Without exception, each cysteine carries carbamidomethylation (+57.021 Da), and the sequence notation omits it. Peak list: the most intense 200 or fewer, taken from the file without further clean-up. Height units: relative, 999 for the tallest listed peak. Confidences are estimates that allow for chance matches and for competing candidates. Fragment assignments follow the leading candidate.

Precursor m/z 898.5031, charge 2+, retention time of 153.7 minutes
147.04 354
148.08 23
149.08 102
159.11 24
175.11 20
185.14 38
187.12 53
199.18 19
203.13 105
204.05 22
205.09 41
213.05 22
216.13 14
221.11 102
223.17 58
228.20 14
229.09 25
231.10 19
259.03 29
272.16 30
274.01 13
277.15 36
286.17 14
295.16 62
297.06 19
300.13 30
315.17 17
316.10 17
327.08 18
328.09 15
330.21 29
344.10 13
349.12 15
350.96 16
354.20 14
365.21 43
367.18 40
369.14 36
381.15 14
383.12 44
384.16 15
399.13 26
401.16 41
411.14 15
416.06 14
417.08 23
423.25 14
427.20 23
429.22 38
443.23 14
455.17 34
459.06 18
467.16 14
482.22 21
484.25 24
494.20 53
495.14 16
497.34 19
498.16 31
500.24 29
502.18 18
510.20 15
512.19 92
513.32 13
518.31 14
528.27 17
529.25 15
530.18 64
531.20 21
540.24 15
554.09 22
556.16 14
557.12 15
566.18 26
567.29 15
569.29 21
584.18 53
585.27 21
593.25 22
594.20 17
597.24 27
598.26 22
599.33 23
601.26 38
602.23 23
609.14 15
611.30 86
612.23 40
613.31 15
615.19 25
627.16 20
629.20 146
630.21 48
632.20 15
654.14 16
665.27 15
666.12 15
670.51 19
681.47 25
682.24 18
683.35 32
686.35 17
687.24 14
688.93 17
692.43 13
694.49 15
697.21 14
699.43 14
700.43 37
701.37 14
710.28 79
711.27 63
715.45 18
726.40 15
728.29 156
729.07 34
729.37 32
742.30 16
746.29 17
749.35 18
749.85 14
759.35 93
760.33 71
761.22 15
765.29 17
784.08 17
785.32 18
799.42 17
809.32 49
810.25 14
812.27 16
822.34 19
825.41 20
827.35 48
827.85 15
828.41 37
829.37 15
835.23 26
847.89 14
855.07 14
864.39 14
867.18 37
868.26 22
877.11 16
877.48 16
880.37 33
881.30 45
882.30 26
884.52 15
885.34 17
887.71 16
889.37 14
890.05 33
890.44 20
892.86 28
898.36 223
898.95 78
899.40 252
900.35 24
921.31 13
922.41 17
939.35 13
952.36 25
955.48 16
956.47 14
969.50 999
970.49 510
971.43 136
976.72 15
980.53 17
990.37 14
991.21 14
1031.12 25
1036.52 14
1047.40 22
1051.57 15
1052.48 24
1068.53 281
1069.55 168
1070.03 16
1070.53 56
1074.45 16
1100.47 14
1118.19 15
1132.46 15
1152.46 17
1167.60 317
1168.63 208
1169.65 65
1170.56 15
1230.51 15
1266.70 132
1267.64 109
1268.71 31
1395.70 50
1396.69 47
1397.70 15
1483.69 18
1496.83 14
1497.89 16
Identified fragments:
b2 187.12
y2-NH3 259.03
a3 272.16
b3 300.13
b4-H2O 383.12
b4-H2O M+1 384.16
b4 401.16
b5-H2O 512.19
b5-H2O M+1 513.32
b5 530.18
b5 M+1 531.20
a6 601.26
b6-H2O 611.30
b6 629.20
b6 M+1 630.21
b7-H2O 710.28
b7 728.29
y6 759.35
b8-H2O 809.32
b8-H2O M+1 810.25
b8 827.35
y8 969.50
y8 M+1 970.49
y9 1068.53
y9 M+1 1069.55
y10 1167.60
y10 M+1 1168.63
y11 1266.70
y11 M+1 1267.64
y12 1395.70
y12 M+1 1396.69
Suggested sequence: EGLTEVVVPIPSWLTR (confident)
Modifications: none; Calculated monoisotopic mass: 1794.9880 Da; Error: +2.0 ppm; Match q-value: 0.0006; Source protein: MORC family CW-type zinc finger protein 1 (Morc1, Q9WVL5); Location: 136-151; Taxon: Mus musculus

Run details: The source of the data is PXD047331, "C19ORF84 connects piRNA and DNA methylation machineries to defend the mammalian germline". Derived from Mus musculus. The digest was prepared with trypsin. Instrument and fragmentation method: Orbitrap Fusion Lumos, HCD. Fragment m/z values are accurate only to about 0.5.